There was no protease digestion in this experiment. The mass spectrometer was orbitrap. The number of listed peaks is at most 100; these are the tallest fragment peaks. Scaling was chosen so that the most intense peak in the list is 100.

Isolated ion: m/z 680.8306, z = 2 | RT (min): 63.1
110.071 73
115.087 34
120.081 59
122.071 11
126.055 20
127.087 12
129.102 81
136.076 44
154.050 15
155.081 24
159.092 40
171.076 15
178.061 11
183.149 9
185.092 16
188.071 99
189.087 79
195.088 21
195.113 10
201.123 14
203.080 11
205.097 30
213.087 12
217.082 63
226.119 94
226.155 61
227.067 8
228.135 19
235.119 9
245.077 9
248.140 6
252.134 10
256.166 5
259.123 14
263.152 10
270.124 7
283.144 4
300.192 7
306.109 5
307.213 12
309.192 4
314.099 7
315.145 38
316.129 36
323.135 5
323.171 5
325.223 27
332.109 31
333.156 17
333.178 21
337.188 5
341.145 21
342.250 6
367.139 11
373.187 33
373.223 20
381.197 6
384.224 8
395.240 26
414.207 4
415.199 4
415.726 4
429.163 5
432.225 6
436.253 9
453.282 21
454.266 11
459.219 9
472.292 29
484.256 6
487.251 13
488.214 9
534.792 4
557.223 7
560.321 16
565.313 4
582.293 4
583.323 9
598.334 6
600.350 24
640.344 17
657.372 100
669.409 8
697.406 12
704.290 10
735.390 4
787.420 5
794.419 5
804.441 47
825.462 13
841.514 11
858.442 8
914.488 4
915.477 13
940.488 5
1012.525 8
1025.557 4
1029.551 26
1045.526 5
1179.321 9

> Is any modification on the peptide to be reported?
No, nothing to report.

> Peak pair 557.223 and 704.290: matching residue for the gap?
Subtraction gives 147.067, which matches the residue mass of phenylalanine (F) (147.068).

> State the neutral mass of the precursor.
First m/z − 1.00728, then × 2: 1359.647 Da.

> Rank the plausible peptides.
* SEDPQFPKVQW (almost certain, 99%)

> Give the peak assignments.
120.08 [Imm-F], 159.09 [Imm-W], 189.09 [a2], 205.10 [y1], 217.08 [b2], 314.10 [b3-H2O], 315.15 [y2-H2O], 316.13 [y2-NH3], 325.22 [internal PKV], 332.11 [b3], 333.16 [y2], 341.15 [internal DPQ], 373.19 [internal PQF], 373.22 [internal FPK], 415.20 [y3-NH3], 429.16 [b4], 432.23 [y3], 453.28 [internal PKVQ], 472.29 [internal FPKV], 488.21 [internal DPQF], 557.22 [b5], 560.32 [y4], 598.33 [internal PQFPK], 640.34 [y5-NH3], 657.37 [y5], 697.41 [internal PQFPKV], 704.29 [b6], 787.42 [y6-NH3], 804.44 [y6], 915.48 [y7-NH3], 1012.53 [y8-NH3], 1029.55 [y8]

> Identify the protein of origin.
Sulfhydryl oxidase 1 (QSOX1, O00391), residues 493 to 503.

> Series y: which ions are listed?
y1, y2, y3, y4, y5, y6 and y8.